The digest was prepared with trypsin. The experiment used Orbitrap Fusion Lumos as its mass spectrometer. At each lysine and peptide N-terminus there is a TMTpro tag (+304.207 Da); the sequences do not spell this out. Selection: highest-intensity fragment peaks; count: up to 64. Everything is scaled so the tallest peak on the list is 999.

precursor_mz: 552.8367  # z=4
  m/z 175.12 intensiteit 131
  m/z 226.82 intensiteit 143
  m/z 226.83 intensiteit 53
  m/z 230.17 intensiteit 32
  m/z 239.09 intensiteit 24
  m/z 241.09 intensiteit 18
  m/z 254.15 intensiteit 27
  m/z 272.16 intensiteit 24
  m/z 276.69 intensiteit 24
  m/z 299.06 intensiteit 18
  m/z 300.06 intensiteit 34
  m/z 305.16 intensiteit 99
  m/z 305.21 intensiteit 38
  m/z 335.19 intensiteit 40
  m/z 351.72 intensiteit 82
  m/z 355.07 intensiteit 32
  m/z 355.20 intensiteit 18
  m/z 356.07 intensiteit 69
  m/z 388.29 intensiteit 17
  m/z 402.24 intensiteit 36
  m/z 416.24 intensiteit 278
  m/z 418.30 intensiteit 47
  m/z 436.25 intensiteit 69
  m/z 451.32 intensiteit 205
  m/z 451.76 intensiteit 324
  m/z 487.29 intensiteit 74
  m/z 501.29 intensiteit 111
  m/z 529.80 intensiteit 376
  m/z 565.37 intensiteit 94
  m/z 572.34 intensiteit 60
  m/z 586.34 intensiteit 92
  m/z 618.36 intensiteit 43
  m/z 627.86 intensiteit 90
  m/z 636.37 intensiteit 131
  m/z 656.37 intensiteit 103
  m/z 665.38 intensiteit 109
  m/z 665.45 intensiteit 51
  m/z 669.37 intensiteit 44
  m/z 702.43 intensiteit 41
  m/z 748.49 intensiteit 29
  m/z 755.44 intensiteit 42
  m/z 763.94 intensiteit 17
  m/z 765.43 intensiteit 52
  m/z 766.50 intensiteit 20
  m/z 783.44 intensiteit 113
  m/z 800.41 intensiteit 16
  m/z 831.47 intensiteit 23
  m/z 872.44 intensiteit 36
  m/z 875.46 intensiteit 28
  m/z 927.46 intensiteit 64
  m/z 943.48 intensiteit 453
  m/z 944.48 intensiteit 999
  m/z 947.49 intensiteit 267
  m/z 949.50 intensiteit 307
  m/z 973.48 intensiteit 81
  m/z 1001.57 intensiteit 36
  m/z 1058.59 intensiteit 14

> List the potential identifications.
#1 LFHEAVGLTGITLTK [firm, 99%]

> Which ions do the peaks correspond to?
254.15 [GLT-H2O internal], 272.16 [GLT internal], 276.69 [y2++], 305.21 [cleaved tag], 351.72 [b3++], 416.24 [b4++], 418.30 [b1], 451.32 [y1], 451.76 [b5++], 501.29 [b6++], 529.80 [b7++], 565.37 [b2], 586.34 [b8++], 627.86 [b9-H2O++], 656.37 [b10-H2O++], 665.38 [b10++], 665.45 [y3], 702.43 [b3], 748.49 [y4-H2O], 766.50 [y4], 831.47 [b4], 1001.57 [b6], 1058.59 [b7]

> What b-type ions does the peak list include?
b1, b2, b3, b4, b5, b6, b7, b8 and b10.